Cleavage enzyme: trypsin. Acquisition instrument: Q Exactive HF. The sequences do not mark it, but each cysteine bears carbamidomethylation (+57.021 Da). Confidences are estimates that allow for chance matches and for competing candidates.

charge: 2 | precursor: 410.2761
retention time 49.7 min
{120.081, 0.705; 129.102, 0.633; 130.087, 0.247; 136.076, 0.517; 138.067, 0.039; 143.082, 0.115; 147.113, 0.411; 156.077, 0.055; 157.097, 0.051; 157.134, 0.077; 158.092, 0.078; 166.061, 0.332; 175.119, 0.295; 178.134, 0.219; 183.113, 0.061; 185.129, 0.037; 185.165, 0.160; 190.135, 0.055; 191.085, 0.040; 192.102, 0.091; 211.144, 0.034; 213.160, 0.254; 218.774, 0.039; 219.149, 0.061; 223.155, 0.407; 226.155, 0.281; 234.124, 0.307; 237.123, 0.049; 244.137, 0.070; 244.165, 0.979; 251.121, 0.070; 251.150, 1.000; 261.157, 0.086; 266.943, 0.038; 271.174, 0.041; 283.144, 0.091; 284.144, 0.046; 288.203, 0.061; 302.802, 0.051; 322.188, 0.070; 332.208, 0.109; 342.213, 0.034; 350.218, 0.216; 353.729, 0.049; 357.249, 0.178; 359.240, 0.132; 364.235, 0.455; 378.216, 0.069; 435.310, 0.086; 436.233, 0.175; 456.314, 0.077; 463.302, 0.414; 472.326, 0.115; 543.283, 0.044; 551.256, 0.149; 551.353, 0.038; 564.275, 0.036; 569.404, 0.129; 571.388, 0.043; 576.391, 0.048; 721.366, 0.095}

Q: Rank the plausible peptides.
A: LHLVLPK, firm

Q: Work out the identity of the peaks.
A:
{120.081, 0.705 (?); 129.102, 0.633 (y_1-H2O+); 130.087, 0.247 (y_1-NH3+); 136.076, 0.517 (?); 138.067, 0.039 (?); 143.082, 0.115 (?); 147.113, 0.411 (y_1+); 156.077, 0.055 (?); 157.097, 0.051 (?); 157.134, 0.077 (?); 158.092, 0.078 (?); 166.061, 0.332 (?); 175.119, 0.295 (?); 178.134, 0.219 (?); 183.113, 0.061 (?); 185.129, 0.037 (?); 185.165, 0.160 (internal-LV-CO); 190.135, 0.055 (?); 191.085, 0.040 (?); 192.102, 0.091 (?); 211.144, 0.034 (internal-LP); 213.160, 0.254 (internal-LV); 218.774, 0.039 (?); 219.149, 0.061 (?); 223.155, 0.407 (a_2+); 226.155, 0.281 (y_2-H2O+); 234.124, 0.307 (?); 237.123, 0.049 (?); 244.137, 0.070 (?); 244.165, 0.979 (y_2+); 251.121, 0.070 (?); 251.150, 1.000 (b_2+); 261.157, 0.086 (?); 266.943, 0.038 (?); 271.174, 0.041 (?); 283.144, 0.091 (?); 284.144, 0.046 (?); 288.203, 0.061 (?); 302.802, 0.051 (?); 322.188, 0.070 (?); 332.208, 0.109 (?); 342.213, 0.034 (?); 350.218, 0.216 (internal-HLV); 353.729, 0.049 (y_6++); 357.249, 0.178 (y_3+); 359.240, 0.132 (?); 364.235, 0.455 (b_3+); 378.216, 0.069 (?); 435.310, 0.086 (a_4+); 436.233, 0.175 (?); 456.314, 0.077 (y_4+); 463.302, 0.414 (b_4+); 472.326, 0.115 (?); 543.283, 0.044 (?); 551.256, 0.149 (?); 551.353, 0.038 (?); 564.275, 0.036 (?); 569.404, 0.129 (y_5+); 571.388, 0.043 (?); 576.391, 0.048 (b_5+); 721.366, 0.095 (?)}

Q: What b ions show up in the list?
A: b2, b3, b4 and b5.

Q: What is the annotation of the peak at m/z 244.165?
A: It is y_2+ at m/z 244.165: the last 2 residues (PK), charge 1+.

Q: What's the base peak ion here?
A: It is b_2+ at m/z 251.150: the first 2 residues (LH), charge 1+.

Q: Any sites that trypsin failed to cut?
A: No missed cleavages.